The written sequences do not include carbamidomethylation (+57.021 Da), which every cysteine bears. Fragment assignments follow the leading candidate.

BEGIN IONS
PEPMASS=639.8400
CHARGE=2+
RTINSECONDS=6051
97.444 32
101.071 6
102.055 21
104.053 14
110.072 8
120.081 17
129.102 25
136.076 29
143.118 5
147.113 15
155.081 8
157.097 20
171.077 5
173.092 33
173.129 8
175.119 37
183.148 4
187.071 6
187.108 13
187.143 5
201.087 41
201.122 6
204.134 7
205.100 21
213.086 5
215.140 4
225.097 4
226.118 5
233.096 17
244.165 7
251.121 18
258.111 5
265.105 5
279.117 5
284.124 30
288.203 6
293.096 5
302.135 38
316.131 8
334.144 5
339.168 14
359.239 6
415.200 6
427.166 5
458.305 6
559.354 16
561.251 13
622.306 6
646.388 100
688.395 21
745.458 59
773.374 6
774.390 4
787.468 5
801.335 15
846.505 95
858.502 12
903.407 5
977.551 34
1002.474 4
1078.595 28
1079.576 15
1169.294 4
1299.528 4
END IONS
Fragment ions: y1 175.12, y2 288.20, y3 359.24, y5 559.35, y6 646.39, y7 745.46, y8 846.51, y9 977.55, y10 1078.60, b2 201.09, b3 302.14, b3-H2O 284.12, a2 173.09, int TV-CO 173.13, int VS 187.11, int TV 201.12, int TM-CO 205.10, int TM 233.10, int TMT-H2O 316.13, int TMT 334.14, immonium E 102.06, immonium M 104.05
First choice: AETMTVSSLAIR, 0.99
Calculated monoisotopic mass: 1277.6649 Da
Intensity explained: 61%
Bonds covered: 9 of 11
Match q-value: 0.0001
Species: Mus musculus
Observed mass: 1277.665 Da
Order not fixed by the main ion series: A1-E2, S8-L9

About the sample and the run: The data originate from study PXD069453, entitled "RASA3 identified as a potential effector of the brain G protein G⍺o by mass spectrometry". organism=Mus musculus. enzyme=trypsin. The instrument in this experiment was Q Exactive Plus; ions were fragmented by HCD.